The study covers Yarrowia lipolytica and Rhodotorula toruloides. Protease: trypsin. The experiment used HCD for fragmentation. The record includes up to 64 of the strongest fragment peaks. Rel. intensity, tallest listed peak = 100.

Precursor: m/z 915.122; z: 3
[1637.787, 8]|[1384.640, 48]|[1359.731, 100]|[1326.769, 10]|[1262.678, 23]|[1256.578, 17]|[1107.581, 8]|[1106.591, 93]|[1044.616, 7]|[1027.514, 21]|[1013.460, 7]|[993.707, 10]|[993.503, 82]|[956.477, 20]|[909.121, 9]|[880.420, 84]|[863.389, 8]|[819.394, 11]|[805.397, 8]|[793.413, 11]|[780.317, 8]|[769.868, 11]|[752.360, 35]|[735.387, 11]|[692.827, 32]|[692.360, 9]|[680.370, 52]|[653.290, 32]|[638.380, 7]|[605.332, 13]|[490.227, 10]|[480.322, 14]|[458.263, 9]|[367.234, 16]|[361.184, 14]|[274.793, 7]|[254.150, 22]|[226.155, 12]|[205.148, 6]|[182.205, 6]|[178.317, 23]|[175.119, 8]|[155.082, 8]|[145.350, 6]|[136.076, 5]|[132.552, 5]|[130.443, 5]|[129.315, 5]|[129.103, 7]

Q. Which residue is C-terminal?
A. Arginine, R.

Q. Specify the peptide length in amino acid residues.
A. 24 amino acid residues.

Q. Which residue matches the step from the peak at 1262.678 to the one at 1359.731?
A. The match is proline (P): gap 97.053, residue mass 97.053.

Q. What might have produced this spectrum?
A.
  KSEIFSTYADNQPGVLIQVYEGER (very strong)

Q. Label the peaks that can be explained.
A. 1359.731 y12, 1106.591 y9, 880.420 y7, 993.503 y8, 680.370 y12^2+, 1384.640 b12, 752.360 y6, 692.827 b12^2+, 653.290 y5, 1262.678 y11, 254.150 int. PGV, 1027.514 b9, 956.477 b8, 1256.578 b11, 367.234 int. PGVL, 361.184 y3, 480.322 int. PGVLI, 605.332 b5, 735.387 y13-H2O^2+, 793.413 b7, 769.868 b14^2+, 819.394 b15^2+, 490.227 y4, 692.360 b6, 909.121 precursor-H2O^3+, 458.263 b4, 1637.787 b15, 863.389 y7-NH3, 155.082 int. PG, 175.119 y1, 136.076 Imm-Y